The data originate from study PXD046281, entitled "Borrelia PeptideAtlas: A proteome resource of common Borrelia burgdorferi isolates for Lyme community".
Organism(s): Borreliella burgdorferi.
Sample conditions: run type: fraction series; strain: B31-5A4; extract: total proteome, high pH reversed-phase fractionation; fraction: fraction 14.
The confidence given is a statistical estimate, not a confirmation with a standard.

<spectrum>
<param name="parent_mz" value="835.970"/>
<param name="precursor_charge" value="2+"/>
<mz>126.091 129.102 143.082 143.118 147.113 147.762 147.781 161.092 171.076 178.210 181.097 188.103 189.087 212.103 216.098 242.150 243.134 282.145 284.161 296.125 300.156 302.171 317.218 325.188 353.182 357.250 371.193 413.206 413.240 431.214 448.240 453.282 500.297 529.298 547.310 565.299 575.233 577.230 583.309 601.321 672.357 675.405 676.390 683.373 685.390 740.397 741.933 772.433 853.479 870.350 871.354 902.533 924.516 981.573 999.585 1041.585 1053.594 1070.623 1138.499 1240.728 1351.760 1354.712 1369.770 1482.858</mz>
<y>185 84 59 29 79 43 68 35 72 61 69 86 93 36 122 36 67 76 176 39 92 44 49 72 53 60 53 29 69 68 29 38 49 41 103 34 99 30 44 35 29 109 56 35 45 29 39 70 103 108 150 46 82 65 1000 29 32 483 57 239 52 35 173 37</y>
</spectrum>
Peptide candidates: {"STIEK(ac)APNIKTEGLK": "99%"}
Molecular formula: C73H127N19O25
Backbone bonds with an ion: 10 of 14
Residues the ladder does not order: S1-T2, N8-I9, T11-E12, G13-L14
Labelled peaks: 999.59 is y9 | 1070.62 is y10 | 1240.73 is y11 | 126.09 is Imm-K(ac)-NH3 | 284.16 is b3-H2O | 1369.77 is y12 | 675.41 is y6 | 547.31 is y5 | 189.09 is b2 | 300.16 is int EK(ac) | 129.10 is y1-H2O | 147.11 is y1 | 282.15 is int EK(ac)-H2O | 171.08 is b2-H2O | 325.19 is int PNI | 413.24 is int IEK(ac) | 431.21 is b4 | 243.13 is int IE | 981.57 is y9-H2O | 676.39 is y12-H2O(2+) | 371.19 is int EK(ac)A | 353.18 is int EK(ac)A-H2O | 1351.76 is y12-H2O | 500.30 is y9(2+) | 317.22 is y3 | 902.53 is y8 | 685.39 is y12(2+) | 583.31 is b5-H2O | 302.17 is b3 | 529.30 is y5-H2O | 741.93 is y13(2+) | 453.28 is int PNIK | 1482.86 is y13 | 212.10 is int PN | 242.15 is int K(ac)A | 601.32 is b5 | 161.09 is a2 | 683.37 is int PNIKTE | 1354.71 is b12 | 1053.59 is y10-NH3 | 672.36 is b6 | 143.12 is Imm-K(ac) | 413.21 is b4-H2O